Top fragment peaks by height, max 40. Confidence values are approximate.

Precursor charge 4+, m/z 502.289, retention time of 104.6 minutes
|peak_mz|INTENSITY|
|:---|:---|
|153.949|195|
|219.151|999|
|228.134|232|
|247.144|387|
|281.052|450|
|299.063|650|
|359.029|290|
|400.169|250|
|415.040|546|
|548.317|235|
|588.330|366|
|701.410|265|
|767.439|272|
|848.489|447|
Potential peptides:
1. VFVQKEIADKFINEVVK (90%)
Elemental formula: C94H152N22O26
Explained intensity: 48%
Cleavages seen: 4 of 16
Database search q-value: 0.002
Source protein: 4-trimethylaminobutyraldehyde dehydrogenase (Aldh9a1, Q9JLJ2)
Taxon: Mus musculus
Order taken from the database: V1-F2, V3-K10, N13-K17
Peak annotations: 219.151 -> a2+, 228.134 -> internal VQ, 247.144 -> b2+, 588.330 -> y5+, 701.410 -> y6+, 848.489 -> y7+

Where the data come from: Organism: Mus musculus. The peptides come from proteins digested with trypsin. Fragment spectra were generated by HCD and measured on Orbitrap Exploris 480.